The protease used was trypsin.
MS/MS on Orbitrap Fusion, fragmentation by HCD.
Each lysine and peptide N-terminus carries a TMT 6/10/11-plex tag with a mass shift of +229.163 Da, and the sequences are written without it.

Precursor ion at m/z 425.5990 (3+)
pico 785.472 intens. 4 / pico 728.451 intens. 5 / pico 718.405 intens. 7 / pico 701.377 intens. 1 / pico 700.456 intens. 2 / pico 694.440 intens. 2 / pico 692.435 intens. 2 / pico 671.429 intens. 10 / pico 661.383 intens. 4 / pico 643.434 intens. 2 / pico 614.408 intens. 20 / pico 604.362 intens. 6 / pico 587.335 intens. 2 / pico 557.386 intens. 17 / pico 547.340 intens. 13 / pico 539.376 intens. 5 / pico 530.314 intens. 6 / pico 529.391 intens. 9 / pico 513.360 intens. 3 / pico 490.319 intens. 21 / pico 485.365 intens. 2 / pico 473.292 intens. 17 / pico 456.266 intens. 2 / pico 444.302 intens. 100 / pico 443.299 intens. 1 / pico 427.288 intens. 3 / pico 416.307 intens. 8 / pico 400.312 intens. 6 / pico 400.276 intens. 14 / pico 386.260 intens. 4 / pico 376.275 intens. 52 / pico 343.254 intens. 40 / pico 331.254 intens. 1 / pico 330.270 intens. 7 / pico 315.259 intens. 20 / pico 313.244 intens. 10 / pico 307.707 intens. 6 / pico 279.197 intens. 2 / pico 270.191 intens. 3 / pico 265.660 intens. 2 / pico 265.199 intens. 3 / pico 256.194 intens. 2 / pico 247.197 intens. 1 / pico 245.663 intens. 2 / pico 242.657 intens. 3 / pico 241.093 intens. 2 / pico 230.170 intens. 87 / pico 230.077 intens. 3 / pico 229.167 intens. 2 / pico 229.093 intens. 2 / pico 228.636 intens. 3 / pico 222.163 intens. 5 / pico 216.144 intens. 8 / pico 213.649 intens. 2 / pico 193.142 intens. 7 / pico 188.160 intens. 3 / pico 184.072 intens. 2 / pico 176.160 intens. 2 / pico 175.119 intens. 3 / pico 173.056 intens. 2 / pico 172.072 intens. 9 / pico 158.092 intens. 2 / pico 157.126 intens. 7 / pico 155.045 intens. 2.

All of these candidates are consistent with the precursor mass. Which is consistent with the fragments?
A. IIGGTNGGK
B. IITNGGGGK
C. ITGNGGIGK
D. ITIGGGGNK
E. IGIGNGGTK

Selected: D, ITIGGGGNK.

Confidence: 99%
Fragment annotation:
376.275 → y_1
490.319 → y_2
245.663 → y_2^2
547.340 → y_3
604.362 → y_4
661.383 → y_5
718.405 → y_6
343.254 → b_1
444.302 → b_2
557.386 → b_3
614.408 → b_4
671.429 → b_5
728.451 → b_6
785.472 → b_7
473.292 → y_2-NH3
530.314 → y_3-NH3
265.660 → y_3-NH3^2
587.335 → y_4-NH3
701.377 → y_6-NH3
539.376 → b_3-H2O
315.259 → a_1
416.307 → a_2
529.391 → a_3
643.434 → a_5
700.456 → a_6
172.072 → GN internal
229.093 → GGN internal
230.170 → tag ion